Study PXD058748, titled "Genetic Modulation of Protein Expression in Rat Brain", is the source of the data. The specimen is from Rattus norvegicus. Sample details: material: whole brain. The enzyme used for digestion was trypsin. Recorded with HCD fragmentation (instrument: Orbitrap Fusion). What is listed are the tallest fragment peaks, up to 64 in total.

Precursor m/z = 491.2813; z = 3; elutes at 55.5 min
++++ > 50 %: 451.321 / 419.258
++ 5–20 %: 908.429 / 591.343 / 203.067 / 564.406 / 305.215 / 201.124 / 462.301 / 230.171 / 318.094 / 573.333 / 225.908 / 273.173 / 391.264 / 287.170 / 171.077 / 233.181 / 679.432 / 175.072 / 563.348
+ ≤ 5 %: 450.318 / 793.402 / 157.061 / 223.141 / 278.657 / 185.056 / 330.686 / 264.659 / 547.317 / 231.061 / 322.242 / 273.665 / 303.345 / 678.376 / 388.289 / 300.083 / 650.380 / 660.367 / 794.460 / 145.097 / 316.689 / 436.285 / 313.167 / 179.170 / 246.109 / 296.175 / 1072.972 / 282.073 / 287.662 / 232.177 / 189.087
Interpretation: (+304.21)-NATSDDIK(+304.21)
Confidence: 0.99
PTMs: a TMTpro tag on the N-terminus and a TMTpro tag on K8
Calculated mass: 1470.8175 Da
Mass error: +3.1 ppm
From protein: DnaJ homolog subfamily C member 5 (Dnajc5, P60905)
Species: Rattus norvegicus
Residues the ladder does not order: A2-T3
Peak annotations: 451.321 y1; 564.406 y2; 679.432 y3; 794.460 y4; 419.258 b1; 591.343 b3; 678.376 b4; 793.402 b5; 908.429 b6; 573.333 b3-18; 660.367 b4-18; 391.264 a1; 462.301 a2; 563.348 a3; 650.380 a4; 171.077 internal-TS-18; 175.072 internal-SD-28; 185.056 internal-SD-18; 189.087 internal-TS; 203.067 internal-SD; 231.061 internal-DD; 300.083 internal-SDD-18; 318.094 internal-SDD; 305.215 tag ion